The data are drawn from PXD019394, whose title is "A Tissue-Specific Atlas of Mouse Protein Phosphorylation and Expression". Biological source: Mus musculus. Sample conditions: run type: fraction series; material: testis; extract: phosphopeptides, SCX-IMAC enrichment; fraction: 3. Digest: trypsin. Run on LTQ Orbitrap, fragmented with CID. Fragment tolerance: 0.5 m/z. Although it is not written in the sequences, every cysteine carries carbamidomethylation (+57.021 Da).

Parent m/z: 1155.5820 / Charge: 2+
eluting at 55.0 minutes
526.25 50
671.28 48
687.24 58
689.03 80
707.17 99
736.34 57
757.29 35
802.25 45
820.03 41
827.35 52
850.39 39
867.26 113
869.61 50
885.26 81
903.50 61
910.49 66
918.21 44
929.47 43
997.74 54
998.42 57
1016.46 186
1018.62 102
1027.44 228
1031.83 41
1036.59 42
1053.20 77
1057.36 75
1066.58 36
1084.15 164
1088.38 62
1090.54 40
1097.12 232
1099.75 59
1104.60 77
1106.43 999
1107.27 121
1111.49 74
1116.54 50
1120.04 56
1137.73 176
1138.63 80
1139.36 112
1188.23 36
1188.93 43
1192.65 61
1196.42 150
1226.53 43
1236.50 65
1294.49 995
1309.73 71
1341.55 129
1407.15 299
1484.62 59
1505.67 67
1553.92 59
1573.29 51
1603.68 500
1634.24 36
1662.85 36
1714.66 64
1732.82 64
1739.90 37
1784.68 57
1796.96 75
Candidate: TFEISEPVIPLSQSQQRLS[Phospho]A
Match probability: 80%
Competing matches: TFEISEPVIPLSQS[Phospho]QQRLSA [20%]
Peak labels under the best match:
- 526.25: y4
- 707.17: b6
- 802.25: y14++
- 867.26: y15++
- 885.26: b8-H2O
- 910.49: y16++
- 998.42: b9-H2O
- 1016.46: b9
- 1018.62: b18-H2O++
- 1027.44: b18++
- 1106.43: precursor-H3PO4++
- 1196.42: y11-H3PO4
- 1226.53: b11
- 1294.49: y11
- 1309.73: y12-H3PO4
- 1505.67: y14-H3PO4
- 1603.68: y14
- 1714.66: y15-H2O
- 1732.82: y15
- 1784.68: b16